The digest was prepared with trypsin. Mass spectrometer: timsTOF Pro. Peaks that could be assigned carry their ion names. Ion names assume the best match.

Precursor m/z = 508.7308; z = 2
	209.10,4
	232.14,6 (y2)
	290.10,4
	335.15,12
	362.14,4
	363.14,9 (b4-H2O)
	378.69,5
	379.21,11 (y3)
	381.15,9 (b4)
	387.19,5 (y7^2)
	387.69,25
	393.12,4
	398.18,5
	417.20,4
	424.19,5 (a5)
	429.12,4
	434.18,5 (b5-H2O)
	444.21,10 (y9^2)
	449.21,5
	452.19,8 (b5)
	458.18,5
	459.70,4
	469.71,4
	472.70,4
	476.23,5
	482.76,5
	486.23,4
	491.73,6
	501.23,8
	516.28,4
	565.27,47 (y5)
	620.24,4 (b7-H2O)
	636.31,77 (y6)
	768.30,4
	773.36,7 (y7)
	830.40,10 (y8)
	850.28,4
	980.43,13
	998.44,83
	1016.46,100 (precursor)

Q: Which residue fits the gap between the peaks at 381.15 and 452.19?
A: A gap of 71.04 fits alanine (A), residue mass 71.04.

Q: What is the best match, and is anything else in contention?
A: EGGHAGEFGR
Chance of being right: 99%